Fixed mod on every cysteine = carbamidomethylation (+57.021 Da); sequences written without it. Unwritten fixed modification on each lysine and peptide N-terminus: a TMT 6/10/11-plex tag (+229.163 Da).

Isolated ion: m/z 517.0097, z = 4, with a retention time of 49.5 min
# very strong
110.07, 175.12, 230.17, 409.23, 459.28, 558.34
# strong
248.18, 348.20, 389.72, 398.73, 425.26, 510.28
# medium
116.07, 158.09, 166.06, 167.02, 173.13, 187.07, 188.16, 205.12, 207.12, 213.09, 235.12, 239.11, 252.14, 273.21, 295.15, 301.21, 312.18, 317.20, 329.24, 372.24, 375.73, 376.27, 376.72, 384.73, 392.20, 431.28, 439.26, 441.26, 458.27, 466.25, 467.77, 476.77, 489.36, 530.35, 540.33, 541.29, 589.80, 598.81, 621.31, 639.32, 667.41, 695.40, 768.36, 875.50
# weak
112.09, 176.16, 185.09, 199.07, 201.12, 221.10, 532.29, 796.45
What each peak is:
110.07: Imm-H
112.09: Imm-R-NH3
158.09: y1-NH3
173.13: int. TV-CO
175.12: y1
187.07: int. GE
201.12: int. TV
205.12: y3++
207.12: int. PH-CO
221.10: int. HT-H2O
230.17: whole tag
235.12: int. PH
239.11: int. HT
273.21: a1
295.15: y2-NH3
301.21: b1
312.18: y2
348.20: b5++
372.24: b2
389.72: b6-H2O++
392.20: y3-NH3
398.73: b6++
409.23: y3
431.28: a3
439.26: b7-H2O++
441.26: b3-H2O
459.28: b3
467.77: b8-H2O++
476.77: b8++
510.28: y4
530.35: a4
532.29: b9-H2O++
540.33: b4-H2O
541.29: b9++
558.34: b4
589.80: b10-H2O++
598.81: b10++
621.31: y5-H2O
639.32: y5
667.41: a5
695.40: b5
768.36: y6
796.45: b6
Match: AASVHTVGEDTEETPHR
P(correct): 0.99
Modifications: only the fixed ones; Formula: C83[13C]4H138N25[15N]O32; Calculated mass: 2064.0075 Da; Error: +1.1 ppm; Taxon: Homo sapiens; Neutral mass: 2064.010 Da; Residues whose order the peaks leave open: V7-G8

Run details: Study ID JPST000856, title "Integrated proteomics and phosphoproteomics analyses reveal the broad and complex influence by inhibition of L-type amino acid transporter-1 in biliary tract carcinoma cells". The sample was prepared from Homo sapiens. The digestion used trypsin. Tandem mass spectra were obtained on Q Exactive.